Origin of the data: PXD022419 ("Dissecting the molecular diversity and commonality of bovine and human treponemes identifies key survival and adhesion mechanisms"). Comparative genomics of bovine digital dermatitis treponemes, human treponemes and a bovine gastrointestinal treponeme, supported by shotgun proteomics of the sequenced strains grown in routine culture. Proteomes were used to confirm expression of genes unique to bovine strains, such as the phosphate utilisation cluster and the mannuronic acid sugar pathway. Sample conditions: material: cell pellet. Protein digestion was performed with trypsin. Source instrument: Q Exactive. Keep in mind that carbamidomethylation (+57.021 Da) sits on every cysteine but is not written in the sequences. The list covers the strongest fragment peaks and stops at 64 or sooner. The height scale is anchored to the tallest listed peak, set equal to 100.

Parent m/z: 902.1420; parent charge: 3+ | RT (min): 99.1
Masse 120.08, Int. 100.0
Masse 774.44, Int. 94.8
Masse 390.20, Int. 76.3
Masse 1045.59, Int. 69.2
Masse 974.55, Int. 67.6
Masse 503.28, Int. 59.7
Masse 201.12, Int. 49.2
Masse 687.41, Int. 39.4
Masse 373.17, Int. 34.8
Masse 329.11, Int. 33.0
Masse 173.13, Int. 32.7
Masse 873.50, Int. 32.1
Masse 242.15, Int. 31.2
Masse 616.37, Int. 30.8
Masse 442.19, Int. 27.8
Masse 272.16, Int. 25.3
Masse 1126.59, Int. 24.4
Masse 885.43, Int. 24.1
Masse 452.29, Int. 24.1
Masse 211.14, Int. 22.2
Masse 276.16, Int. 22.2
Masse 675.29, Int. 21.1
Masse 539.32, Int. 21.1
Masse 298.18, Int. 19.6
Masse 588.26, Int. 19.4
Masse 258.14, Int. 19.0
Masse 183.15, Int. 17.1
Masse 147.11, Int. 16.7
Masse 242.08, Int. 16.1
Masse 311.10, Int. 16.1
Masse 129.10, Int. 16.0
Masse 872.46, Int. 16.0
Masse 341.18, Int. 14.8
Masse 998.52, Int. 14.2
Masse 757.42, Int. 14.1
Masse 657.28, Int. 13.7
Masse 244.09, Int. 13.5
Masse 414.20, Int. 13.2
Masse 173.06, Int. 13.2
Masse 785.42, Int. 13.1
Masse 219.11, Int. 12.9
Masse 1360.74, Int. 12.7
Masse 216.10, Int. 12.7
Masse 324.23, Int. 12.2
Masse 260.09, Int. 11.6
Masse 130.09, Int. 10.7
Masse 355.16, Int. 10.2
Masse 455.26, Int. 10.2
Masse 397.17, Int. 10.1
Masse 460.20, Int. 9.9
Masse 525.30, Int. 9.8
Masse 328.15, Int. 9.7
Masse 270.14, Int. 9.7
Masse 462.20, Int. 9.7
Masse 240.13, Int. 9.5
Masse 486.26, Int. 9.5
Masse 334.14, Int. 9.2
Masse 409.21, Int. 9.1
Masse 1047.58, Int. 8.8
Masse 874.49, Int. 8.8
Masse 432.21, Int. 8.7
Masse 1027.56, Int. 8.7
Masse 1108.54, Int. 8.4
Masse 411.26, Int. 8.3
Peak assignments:
- 147.11: y1 +K
- 276.16: y2 +E
- 390.20: y3 +N
- 503.28: y4 +L
- 616.37: y5 +L
- 687.41: y6 +A
- 774.44: y7 +S
- 873.50: y8 +V
- 974.55: y9 +T
- 1045.59: y10 +A
- 1360.74: y13 +DSL
- 173.06: b2 +DG
- 260.09: b3 +S
- 460.20: b5 +SL
- 588.26: b6 +Q
- 675.29: b7 +S
- 885.43: b9 +PL
- 998.52: b10 +L
- 1126.59: b11 +Q
- 129.10: y1-H2O
- 130.09: y1-NH3
- 258.14: y2-H2O
- 373.17: y3-NH3
- 486.26: y4-NH3
- 757.42: y7-NH3
- 242.08: b3-H2O
- 329.11: b4-H2O
- 442.19: b5-H2O
- 657.28: b7-H2O
- 432.21: a5
- 173.13: int SL-CO
- 183.15: int PL-CO
- 201.12: int SL
- 211.14: int PL
- 216.10: int QS
- 219.11: int FA
- 242.15: int LQ
- 244.09: int NE
- 272.16: int SLA
- 298.18: int SPL
- 324.23: int PLL
- 334.14: int FAD
- 411.26: int SPLL
- 452.29: int PLLQ
- 462.20: int QFAD
- 120.08: immonium F
Candidate peptides:
1. DGSSLQSPLLQFADSLATVSALLNEK, 0.99
PTMs: none | Chemical formula: C118H194N30O42 | Calculated mass: 2703.3967 Da | Bonds covered: 19 of 25 | Neutral mass: 2703.404 Da | Order not fixed by the main ion series: D1-G2, S4-L5, P8-L9, F12-A13, D14-L16